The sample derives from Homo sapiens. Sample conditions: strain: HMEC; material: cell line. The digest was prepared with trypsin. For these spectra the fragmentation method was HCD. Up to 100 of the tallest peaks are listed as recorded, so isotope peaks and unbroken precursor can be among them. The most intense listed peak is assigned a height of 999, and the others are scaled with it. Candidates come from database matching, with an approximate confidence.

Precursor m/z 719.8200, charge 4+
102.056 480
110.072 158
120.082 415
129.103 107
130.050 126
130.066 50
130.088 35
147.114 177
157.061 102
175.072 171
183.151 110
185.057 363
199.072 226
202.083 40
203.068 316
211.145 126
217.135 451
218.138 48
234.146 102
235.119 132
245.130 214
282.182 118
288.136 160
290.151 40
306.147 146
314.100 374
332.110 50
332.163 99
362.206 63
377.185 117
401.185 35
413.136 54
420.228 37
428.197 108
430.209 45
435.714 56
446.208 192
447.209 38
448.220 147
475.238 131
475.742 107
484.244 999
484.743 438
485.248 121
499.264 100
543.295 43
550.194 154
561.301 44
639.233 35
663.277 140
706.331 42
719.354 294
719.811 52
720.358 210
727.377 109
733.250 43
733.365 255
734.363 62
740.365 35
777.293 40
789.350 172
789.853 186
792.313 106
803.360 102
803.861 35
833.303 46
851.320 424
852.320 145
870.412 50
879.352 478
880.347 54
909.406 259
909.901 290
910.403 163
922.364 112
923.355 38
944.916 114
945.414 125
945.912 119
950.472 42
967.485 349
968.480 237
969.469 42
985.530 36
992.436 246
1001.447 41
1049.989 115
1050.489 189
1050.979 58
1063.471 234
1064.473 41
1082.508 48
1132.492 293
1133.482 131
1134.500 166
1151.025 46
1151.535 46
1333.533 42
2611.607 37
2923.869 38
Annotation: 147.114 -> y1, 234.146 -> y2, 362.206 -> y3, 499.264 -> y4, 733.365 -> y6, 245.130 -> y6^3, 435.714 -> y7^2, 967.485 -> y8, 484.244 -> y8^2, 1082.508 -> y9, 803.360 -> y14^2, 909.406 -> y16^2, 944.916 -> y17^2, 1049.989 -> y19^2, 1151.025 -> y21^2, 203.068 -> b2, 332.110 -> b3, 129.103 -> y1-18, 130.088 -> y1-17, 475.238 -> y8-18^2, 185.057 -> b2-18, 314.100 -> b3-18, 175.072 -> a2, 183.151 -> int(PL-28), 211.145 -> int(PL), 235.119 -> int(PH), 282.182 -> int(PLA), 332.163 -> int(PFS), 102.056 -> immonium E, 110.072 -> immonium H, 120.082 -> immonium F, 475.742 -> y8-18^2 isotope, 484.743 -> y8^2 isotope, 485.248 -> y8^2 2nd isotope, 734.363 -> y6 isotope, 803.861 -> y14^2 isotope, 909.901 -> y16^2 isotope, 910.403 -> y16^2 2nd isotope, 945.414 -> y17^2 isotope, 945.912 -> y17^2 2nd isotope, 968.480 -> y8 isotope, 1050.489 -> y19^2 isotope, 1151.535 -> y21^2 isotope
Leading candidate: DSEPFSN[+0.9840]PLAPDGHDVDDPHSFHQSK
How sure: 0.98
Mods: deamidation on N7
Calculated monoisotopic mass: 2875.2321 Da
Matched intensity: 55%
Cleavages seen: 15 of 25
Observed mass: 2875.251 Da
Order not fixed by the main ion series: D1-S2, P4-F5, S6-N7, P8-L9, P11-D12, G13-D17, S21-F22